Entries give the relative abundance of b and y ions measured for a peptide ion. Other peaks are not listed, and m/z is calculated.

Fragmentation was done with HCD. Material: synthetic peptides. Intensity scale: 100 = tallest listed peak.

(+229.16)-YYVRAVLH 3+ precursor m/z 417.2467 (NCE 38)
981.572/3[b6] 857.499/3[y7] 655.365/7[b3]
595.367/10[y5] 556.297/23[b2] 547.832/9[b7 2+]
491.290/35[b6 2+] 441.755/25[b5 2+] 439.266/36[y4]
406.237/45[b4 2+] 393.234/24[b1] 269.161/9[y2]
156.077/100[y1]

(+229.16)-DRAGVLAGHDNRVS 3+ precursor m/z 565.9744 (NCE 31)
912.546/2[b7] 855.407/5[y8] 784.370/4[y7]
676.363/4[y13 2+] 668.352/2[b11 2+] 611.331/100[b10 2+]
590.289/6[y5] 553.817/7[b9 2+] 485.288/3[b8 2+]
475.262/56[y4] 456.777/5[b7 2+] 428.207/4[y8 2+]
421.258/7[b6 2+] 392.688/5[y7 2+] 364.178/5[y6 2+]

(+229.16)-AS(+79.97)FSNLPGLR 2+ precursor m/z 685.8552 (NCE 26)
1196.591/8[b9] 1083.507/5[b8] 929.433/34[b6]
903.505/63[y8] 816.349/16[b5] 756.436/23[y7]
702.306/4[b4] 669.404/20[y6] 615.274/5[b3]
555.361/24[y5] 468.206/36[b2] 442.277/100[y4]
345.224/4[y3] 301.207/60[b1] 288.203/8[y2]
175.119/74[y1]

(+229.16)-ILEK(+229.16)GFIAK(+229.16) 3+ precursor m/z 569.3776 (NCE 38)
1259.813/3[b7] 1146.729/4[b6] 764.487/33[y5]
707.465/10[y4] 682.439/100[y8 2+] 665.929/26[b8 2+]
630.410/31[b7 2+] 625.897/31[y7 2+] 585.381/30[b3]
573.868/51[b6 2+] 561.376/46[y6 2+] 560.397/37[y3]
500.334/18[b5 2+] 471.823/21[b4 2+] 456.338/31[b2]
447.313/45[y2] 376.276/31[y1] 343.254/53[b1]

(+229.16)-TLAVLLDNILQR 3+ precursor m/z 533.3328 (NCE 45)
871.500/5[y7] 758.416/16[y6] 727.492/11[b5]
643.389/15[y5] 614.407/57[b4] 529.346/6[y4]
515.339/100[b3] 444.302/39[b2] 416.262/21[y3]
331.218/17[b1] 303.178/8[y2] 175.119/22[y1]

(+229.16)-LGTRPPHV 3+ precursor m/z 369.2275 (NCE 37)
851.530/2[b6] 763.421/4[y7] 657.424/8[b4]
501.323/18[b3] 494.798/6[b7 2+] 449.251/7[y4]
426.269/29[b6 2+] 400.276/20[b2] 377.742/88[b5 2+]
352.198/6[y3] 343.254/20[b1] 329.216/100[b4 2+]
255.145/19[y2] 118.086/17[y1]

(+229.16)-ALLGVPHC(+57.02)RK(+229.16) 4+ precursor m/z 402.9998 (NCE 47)
926.519/2[y5] 692.407/1[y3] 584.397/27[b4]
541.808/2[y7 2+] 527.375/23[b3] 463.763/13[y5 2+]
415.237/11[y4 2+] 414.291/81[b2] 376.276/15[y1]
346.707/4[y3 2+] 301.207/100[b1] 277.160/1[y4 3+]
266.692/1[y2 2+]

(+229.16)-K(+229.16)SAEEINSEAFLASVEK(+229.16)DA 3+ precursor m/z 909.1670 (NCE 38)
1664.890/1[b11] 1517.821/3[b10] 1495.784/1[y12]
1446.784/3[b9] 1408.752/1[y11] 1317.741/1[b8]
1279.710/6[y10] 1230.709/6[b7] 1208.672/10[y9]
1116.667/6[b6] 1061.604/17[y8] 1003.582/16[b5]
948.520/41[y7] 889.490/4[b12 2+] 877.483/43[y6]
874.540/8[b4] 832.948/19[b11 2+] 790.451/16[y5]
759.414/95[b10 2+] 723.896/100[b9 2+] 691.382/30[y4]
674.460/2[b2] 659.374/46[b8 2+] 615.858/68[b7 2+]
587.428/9[b1] 562.340/28[y3] 558.837/35[b6 2+]
502.295/76[b5 2+] 437.774/20[b4 2+] 373.252/4[b3 2+]
337.734/4[b2 2+] 294.218/2[b1 2+]

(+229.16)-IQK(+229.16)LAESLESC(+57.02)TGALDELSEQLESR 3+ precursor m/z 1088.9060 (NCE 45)
1547.755/5[y14] 1470.893/5[b9] 1446.707/14[y13]
1389.686/6[y12] 1318.649/12[y11] 1228.767/13[b7]
1205.564/20[y10] 1141.734/19[b6] 1090.537/46[y9]
1012.692/11[b5] 961.495/26[y8] 941.655/19[b4]
938.516/4[b13 2+] 859.482/4[b11 2+] 848.411/26[y7]
828.571/22[b3] 779.466/16[b10 2+] 761.379/11[y6]
735.950/45[b9 2+] 671.429/42[b8 2+] 632.336/30[y5]
614.887/81[b7 2+] 571.371/100[b6 2+] 506.850/44[b5 2+]
504.278/15[y4] 471.313/61[b2] 414.789/28[b3 2+]
391.194/11[y3] 343.254/49[b1] 262.151/67[y2]
175.119/42[y1]

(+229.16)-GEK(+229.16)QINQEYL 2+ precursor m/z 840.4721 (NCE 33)
1385.779/2[b8] 1264.710/2[y8] 1256.736/2[b7]
1128.678/4[b6] 1014.635/5[b5] 901.551/6[b4]
774.925/41[b9 2+] 773.492/2[b3] 693.393/100[b8 2+]
628.872/35[b7 2+] 564.843/20[b6 2+] 507.821/12[b5 2+]
416.234/5[b2] 295.165/4[y2] 287.192/2[b1]
132.102/2[y1]

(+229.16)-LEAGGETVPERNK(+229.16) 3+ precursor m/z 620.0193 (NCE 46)
1515.797/4[y12] 1386.754/10[y11] 1315.717/13[y10]
1258.695/7[y9] 1212.631/5[b10] 1083.588/4[b9]
1072.631/9[y7] 986.536/9[b8] 971.584/5[y6]
887.467/44[b7] 872.515/34[y5] 786.419/100[b6]
693.881/16[y11 2+] 658.362/20[y10 2+] 657.377/65[b5]
646.420/12[y3] 601.341/8[y8 2+] 600.355/34[b4]
543.334/35[b3] 536.819/10[y7 2+] 490.319/40[y2]
486.295/6[y6 2+] 472.297/82[b2] 436.761/18[y5 2+]
376.276/44[y1] 343.254/54[b1] 323.714/15[y3 2+]